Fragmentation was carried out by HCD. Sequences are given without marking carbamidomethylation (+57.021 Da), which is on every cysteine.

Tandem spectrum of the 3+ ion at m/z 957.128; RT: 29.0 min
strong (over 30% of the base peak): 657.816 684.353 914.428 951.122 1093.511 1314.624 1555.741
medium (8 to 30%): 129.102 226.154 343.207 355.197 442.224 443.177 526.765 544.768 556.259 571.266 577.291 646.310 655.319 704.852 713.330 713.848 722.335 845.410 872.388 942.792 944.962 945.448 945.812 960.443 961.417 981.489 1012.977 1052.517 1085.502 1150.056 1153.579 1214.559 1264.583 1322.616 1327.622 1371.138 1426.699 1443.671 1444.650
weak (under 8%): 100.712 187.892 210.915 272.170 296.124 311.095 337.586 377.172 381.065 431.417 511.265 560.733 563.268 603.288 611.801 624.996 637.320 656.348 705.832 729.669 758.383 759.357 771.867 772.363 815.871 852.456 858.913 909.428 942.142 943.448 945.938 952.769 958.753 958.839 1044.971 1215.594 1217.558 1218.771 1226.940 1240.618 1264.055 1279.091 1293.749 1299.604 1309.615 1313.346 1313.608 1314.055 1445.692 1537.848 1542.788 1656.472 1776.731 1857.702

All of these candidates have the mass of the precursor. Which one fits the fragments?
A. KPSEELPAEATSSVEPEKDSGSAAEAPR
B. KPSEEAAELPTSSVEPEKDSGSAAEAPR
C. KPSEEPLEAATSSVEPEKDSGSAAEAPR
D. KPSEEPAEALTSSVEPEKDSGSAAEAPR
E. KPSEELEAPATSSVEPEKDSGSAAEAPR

A - KPSEELPAEATSSVEPEKDSGSAAEAPR. How many b and y ions does each candidate match? 39 for A, 33 for B, 36 for C, 33 for D and 37 for E.

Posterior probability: 0.99
Assigned peaks: 272.170 = y2+, 343.207 = y3+, 758.383 = y8+, 845.410 = y9+, 960.443 = y10+, 544.768 = y11++, 1217.558 = y12+, 1314.624 = y13+, 657.816 = y13++, 1443.671 = y14+, 722.335 = y14++, 771.867 = y15++, 858.913 = y17++, 909.428 = y18++, 944.962 = y19++, 1044.971 = y21++, 1093.511 = y22++, 1150.056 = y23++, 1214.559 = y24++, 1279.091 = y25++, 1322.616 = y26++, 1371.138 = y27++, 914.428 = y27+++, 226.154 = b2+, 442.224 = b4+, 571.266 = b5+, 684.353 = b6+, 852.456 = b8+, 981.489 = b9+, 1052.517 = b10+, 526.765 = b10++, 1153.579 = b11+, 577.291 = b11++, 1240.618 = b12+, 1327.622 = b13+, 1426.699 = b14+, 713.848 = b14++, 1555.741 = b15+, 1012.977 = b19++, 1299.604 = b26++, 713.330 = y14-H2O++, 1313.608 = y26-H2O++, 611.801 = b12-H2O++, 1309.615 = b13-H2O+, 655.319 = b13-H2O++, 704.852 = b14-H2O++, 951.122 = p-H2O+++, 355.197 = internal PEK, 443.177 = internal PSEE, 556.259 = internal PSEEL, 772.363 = y15++ 13C